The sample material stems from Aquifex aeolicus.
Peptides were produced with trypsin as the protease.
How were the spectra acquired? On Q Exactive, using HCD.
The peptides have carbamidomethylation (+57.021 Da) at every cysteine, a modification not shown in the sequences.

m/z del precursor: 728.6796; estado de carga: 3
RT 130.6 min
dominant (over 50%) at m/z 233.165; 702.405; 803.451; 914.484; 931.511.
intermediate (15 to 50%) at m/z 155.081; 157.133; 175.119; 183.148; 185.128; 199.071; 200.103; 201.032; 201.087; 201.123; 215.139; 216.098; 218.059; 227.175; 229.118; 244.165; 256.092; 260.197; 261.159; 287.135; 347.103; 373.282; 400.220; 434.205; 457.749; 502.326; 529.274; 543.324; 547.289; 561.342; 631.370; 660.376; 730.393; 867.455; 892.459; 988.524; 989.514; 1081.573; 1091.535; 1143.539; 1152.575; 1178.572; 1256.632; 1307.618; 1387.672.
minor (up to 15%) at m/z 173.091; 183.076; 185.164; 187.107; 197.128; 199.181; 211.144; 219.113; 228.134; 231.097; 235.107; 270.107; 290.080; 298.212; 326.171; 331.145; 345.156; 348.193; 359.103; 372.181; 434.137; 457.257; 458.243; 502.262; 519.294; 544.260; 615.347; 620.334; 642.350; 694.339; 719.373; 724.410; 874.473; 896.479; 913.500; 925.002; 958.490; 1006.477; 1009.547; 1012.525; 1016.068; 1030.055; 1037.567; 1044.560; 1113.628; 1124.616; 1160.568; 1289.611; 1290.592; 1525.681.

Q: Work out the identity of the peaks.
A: 260.197 y2, 373.282 y3, 502.326 y4, 631.370 y5, 702.405 y6, 803.451 y7, 931.511 y8, 1091.535 y9, 1178.572 y10, 1307.618 y11, 261.159 b2, 348.193 b3, 547.289 b5, 660.376 b6, 1006.477 b9, 913.500 y8-H2O, 914.484 y8-NH3, 457.257 y8-H2O(2+), 457.749 y8-NH3(2+), 1160.568 y10-H2O, 1289.611 y11-H2O, 1290.592 y11-NH3, 458.243 b4-H2O, 529.274 b5-H2O, 233.165 a2, 519.294 a5, 155.081 int(TA-H2O), 157.133 int(AI-CO), 173.091 int(TA), 183.076 int(AE-H2O), 185.128 int(AI), 199.181 int(LL-CO), 200.103 int(QA), 201.087 int(AE), 216.098 int(SQ), 218.059 int(GC), 227.175 int(LL), 235.107 int(FS), 287.135 int(SQA), 290.080 int(CE), 331.145 int(IGC), 347.103 int(GCE), 400.220 int(SQAI), 434.137 int(GCES), 434.205 int(FSQA)

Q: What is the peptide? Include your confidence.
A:
* LFSQAIGCESCQTAEELLK (confidence 99%)

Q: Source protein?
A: Glutaredoxin-like protein (gua, O66753), residues 27 to 45.